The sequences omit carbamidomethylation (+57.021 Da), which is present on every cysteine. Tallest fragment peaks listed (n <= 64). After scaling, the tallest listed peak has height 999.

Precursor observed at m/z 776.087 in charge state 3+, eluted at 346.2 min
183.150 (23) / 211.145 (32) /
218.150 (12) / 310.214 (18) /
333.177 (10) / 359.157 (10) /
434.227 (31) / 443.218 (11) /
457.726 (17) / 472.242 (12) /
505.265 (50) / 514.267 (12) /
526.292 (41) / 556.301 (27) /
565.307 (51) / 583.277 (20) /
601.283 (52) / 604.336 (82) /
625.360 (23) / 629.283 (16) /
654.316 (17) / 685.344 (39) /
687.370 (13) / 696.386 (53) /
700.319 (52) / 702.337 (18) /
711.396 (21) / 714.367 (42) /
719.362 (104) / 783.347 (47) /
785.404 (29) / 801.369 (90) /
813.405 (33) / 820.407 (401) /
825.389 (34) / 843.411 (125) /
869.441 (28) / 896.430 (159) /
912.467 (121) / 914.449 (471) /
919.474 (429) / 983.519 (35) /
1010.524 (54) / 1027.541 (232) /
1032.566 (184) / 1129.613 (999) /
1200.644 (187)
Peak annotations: internal PL-CO at 183.150, internal PL at 211.145, y2 at 218.150, internal PLV at 310.214, y3 at 333.177, internal TQE at 359.157, y4 at 434.227, internal ELEA at 443.218, b4 at 472.242, y5 at 505.265, internal PLVTD at 526.292, y11-H2O 2+ at 556.301, y11 2+ at 565.307, b5-H2O at 583.277, b5 at 601.283, y6 at 604.336, internal PLVTDV at 625.360, y7-NH3 at 702.337, b6 at 714.367, y7 at 719.362, y8 at 820.407, b7-H2O at 825.389, b7 at 843.411, b8-H2O at 896.430, b8 at 914.449, y9 at 919.474, y19-H2O 2+ at 983.519, b9 at 1027.541, y10 at 1032.566, y11 at 1129.613, y12 at 1200.644
Rank 1: LTQEELEALVAPLVTDVATDAK
Estimated confidence: 99%
Not ruled out: n/a
Modified residues: none; Theoretical neutral mass: 2325.2315 Da; Explained intensity: 86%; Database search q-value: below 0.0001; Measured neutral mass: 2325.239 Da; Order not shown by the fragments: L1-E4, A21-K22

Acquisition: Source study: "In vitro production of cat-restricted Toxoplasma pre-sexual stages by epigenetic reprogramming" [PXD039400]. Species listed for the study: Homo sapiens and Toxoplasma gondii RH. Proteins were proteolysed with trypsin. MS instrument: Q Exactive HF.